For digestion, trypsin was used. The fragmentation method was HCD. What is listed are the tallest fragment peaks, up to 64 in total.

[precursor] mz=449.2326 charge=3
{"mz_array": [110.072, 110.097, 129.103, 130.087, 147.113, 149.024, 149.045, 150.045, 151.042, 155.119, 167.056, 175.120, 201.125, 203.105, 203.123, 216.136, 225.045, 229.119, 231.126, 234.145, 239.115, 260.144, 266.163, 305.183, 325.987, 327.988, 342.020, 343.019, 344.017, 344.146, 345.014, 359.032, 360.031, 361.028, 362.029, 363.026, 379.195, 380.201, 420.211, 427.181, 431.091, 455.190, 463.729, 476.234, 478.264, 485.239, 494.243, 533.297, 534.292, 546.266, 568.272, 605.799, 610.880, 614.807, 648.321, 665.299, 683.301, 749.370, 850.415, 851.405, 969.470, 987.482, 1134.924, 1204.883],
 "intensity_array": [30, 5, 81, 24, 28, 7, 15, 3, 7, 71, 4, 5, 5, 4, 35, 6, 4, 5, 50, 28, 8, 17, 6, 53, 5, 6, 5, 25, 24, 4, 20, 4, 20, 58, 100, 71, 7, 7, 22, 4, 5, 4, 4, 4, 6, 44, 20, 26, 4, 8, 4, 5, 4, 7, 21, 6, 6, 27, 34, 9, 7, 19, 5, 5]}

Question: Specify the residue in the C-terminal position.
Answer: K, that is, lysine.

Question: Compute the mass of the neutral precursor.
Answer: Using (m/z − 1.00728) × 3, the mass is 1344.676 Da.

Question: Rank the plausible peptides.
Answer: VMKHTTDLDASK (firm)

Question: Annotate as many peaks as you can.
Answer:
- imm H, 110.072
- y1-H2O, 129.103
- y1-NH3, 130.087
- y1, 147.113
- a2, 203.123
- y2-H2O, 216.136
- y2, 234.145
- y3, 305.183
- int. DLD, 344.146
- y4, 420.211
- int. HTTD, 455.190
- b4-H2O, 478.264
- y9-H2O^2+, 485.239
- y9^2+, 494.243
- y5, 533.297
- y11-H2O^2+, 614.807
- y6, 648.321
- y7, 749.370
- y8, 850.415
- y9-H2O, 969.470
- y9, 987.482